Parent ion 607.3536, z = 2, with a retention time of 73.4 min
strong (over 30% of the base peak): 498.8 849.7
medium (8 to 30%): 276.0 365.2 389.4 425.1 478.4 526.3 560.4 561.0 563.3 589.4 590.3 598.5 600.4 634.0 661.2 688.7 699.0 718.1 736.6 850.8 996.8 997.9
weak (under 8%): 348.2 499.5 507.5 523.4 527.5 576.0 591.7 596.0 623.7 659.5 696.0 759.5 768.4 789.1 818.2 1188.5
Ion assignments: y3 +FQA (365.2), y4 +I (478.4), y5 +I (591.7), y6 +P (688.7), y7 +A (759.5), b5 (526.3), b6 +P (623.7), b7 +I (736.6), b8 +I (849.7), b9 +F (996.8), y3-NH3 (348.2), prec-H2O 2+ (598.5), b5 13C (527.5), b8 13C (850.8), b9 13C (997.9)
Plausible peptides:
1) LPFPAPIIFQA, 99%
Modifications: none
Calculated mass: 1212.6907 Da
Share of listed intensity explained: 48%
Protein match: Histone-lysine N-methyltransferase E(z) (E(z), P42124)
Position in protein: 258-268
Measured neutral mass: 1212.693 Da

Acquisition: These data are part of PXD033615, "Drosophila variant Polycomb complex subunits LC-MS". Taxon: Drosophila melanogaster. The sample: material: embryo nuclear extract; time: 12 to 24 h embryos; treatment: bait Jarid2; genotype: BioTAP-tagged transgenic line; method: BioTAP-XL affinity purification. The digest was prepared with trypsin. The technique used to fragment the peptides was CID. Low-resolution MS/MS; allow 0.5 m/z on fragment masses.